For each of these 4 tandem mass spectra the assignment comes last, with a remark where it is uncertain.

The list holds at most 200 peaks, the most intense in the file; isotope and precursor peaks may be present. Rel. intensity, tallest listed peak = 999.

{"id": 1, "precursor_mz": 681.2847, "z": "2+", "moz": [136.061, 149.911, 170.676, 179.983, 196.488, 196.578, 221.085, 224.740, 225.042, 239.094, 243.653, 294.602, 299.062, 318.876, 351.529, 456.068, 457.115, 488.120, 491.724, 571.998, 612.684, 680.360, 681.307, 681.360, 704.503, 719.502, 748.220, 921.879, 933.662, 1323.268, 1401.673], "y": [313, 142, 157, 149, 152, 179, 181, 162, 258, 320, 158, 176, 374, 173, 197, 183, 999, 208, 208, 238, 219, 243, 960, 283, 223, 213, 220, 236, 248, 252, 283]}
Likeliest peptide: no confident match

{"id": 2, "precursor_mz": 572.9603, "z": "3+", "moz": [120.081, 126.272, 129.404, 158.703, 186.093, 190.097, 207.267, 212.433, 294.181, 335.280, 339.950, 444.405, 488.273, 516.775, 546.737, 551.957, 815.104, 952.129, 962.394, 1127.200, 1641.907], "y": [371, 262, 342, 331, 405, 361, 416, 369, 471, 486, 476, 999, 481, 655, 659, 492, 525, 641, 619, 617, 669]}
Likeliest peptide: KISMVSSWLFEDFK
Match probability: 35%
Marked peaks: 294.181 y2 | 516.775 b9++ | 120.081 imm(F)

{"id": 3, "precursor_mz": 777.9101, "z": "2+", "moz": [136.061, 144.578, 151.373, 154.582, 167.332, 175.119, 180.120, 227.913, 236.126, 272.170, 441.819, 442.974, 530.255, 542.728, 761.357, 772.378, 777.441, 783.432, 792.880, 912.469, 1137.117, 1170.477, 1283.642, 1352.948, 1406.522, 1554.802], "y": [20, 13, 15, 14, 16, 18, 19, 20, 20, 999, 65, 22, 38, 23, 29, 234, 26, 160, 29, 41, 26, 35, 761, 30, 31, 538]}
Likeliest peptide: KSNAELEPSVLDPR
Match probability: 90%
Marked peaks: 175.119 y1 | 272.170 y2 | 783.432 y7 | 912.469 y8 | 530.255 b5 | 772.378 b7 | 1283.642 b12 | 1554.802 parent

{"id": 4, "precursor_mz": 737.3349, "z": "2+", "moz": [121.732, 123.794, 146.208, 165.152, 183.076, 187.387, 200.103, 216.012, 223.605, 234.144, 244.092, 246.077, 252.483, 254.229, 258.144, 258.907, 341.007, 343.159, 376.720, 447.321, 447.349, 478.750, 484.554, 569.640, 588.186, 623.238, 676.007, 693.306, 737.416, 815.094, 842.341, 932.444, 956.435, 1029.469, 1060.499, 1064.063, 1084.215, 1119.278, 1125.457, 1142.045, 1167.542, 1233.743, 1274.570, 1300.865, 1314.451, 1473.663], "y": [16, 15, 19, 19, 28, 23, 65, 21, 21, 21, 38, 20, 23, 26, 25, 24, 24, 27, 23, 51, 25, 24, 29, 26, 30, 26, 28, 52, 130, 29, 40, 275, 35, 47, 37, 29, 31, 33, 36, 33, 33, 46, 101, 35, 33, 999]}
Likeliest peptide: AQSASHMELENEK
Match probability: 90%
Marked peaks: 1029.469 y8 | 1274.570 y11 | 200.103 b2 | 842.341 b8 | 258.144 y2-H2O | 693.306 y12-NH3++ | 183.076 b2-NH3 | 1473.663 parent

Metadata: Taxonomy: Arabidopsis thaliana. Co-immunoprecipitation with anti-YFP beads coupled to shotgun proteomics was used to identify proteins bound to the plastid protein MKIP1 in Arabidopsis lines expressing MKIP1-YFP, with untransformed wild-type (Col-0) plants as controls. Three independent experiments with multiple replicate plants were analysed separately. Soluble leaf proteins immunoprecipitated with anti-YFP µMACS beads; TCA precipitation, microwave trypsin digestion, optional Phoenix cleanup; nanoAcquity C18 90-min gradient, Q Exactive DDA top12 HCD; MaxQuant. Digestion enzyme: trypsin. The instrument was Q Exactive. The peak lists were processed by MaxQuant, which moves fragments of known charge to their 1+ m/z.